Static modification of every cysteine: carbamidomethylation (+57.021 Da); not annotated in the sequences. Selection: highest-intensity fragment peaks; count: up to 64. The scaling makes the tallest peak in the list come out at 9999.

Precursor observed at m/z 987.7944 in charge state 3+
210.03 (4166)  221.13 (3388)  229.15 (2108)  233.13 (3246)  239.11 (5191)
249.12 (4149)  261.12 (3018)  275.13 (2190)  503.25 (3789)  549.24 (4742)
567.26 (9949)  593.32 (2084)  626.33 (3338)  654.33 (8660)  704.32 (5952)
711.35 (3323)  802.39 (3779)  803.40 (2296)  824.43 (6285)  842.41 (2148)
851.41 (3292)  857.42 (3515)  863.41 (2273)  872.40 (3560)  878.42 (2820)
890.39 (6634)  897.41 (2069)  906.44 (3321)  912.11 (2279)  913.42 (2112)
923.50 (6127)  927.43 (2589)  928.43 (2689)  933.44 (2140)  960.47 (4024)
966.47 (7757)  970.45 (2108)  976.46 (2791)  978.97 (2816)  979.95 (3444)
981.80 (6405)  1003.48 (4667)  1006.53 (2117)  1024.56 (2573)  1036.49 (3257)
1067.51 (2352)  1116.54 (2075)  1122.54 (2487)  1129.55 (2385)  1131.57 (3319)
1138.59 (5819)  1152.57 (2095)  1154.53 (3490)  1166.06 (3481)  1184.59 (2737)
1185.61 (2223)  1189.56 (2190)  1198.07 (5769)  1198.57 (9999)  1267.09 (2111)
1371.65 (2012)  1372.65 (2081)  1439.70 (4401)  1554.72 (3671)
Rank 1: YPIEHGIITNWDDM(+15.99)EKIWHHTFY
Estimated probability: 98%
Monoisotopic mass: 2960.3592 Da | Intensity explained: 59% | Bond coverage: 13 of 22 | Measured neutral mass: 2960.361 Da
Peak assignments:
- 221.13: int(TF-CO)
- 233.13: a2
- 239.11: int(HT)
- 249.12: int(TF)
- 261.12: b2
- 275.13: y4-H2O^2
- 503.25: b4
- 549.24: y4-H2O
- 567.26: y4
- 654.33: b11-NH3^2
- 704.32: y5
- 711.35: b12-H2O^2
- 890.39: y6
- 923.50: b8
- 933.44: y22^3
- 966.47: p-CH4SO^3
- 979.95: b16^2
- 981.80: p-H2O^3
- 1003.48: y7
- 1006.53: b9-H2O
- 1024.56: b9
- 1036.49: b17^2
- 1129.55: b18^2
- 1131.57: y8
- 1138.59: b10
- 1189.56: b19-NH3^2
- 1198.07: b19^2
- 1198.57: b19^2 13C
- 1439.70: b12
- 1554.72: b13

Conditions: The sample under study is from Homo sapiens. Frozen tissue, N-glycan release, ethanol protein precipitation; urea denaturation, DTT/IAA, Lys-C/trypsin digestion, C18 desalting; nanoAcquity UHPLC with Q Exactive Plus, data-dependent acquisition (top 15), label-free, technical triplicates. Fragmentation: HCD.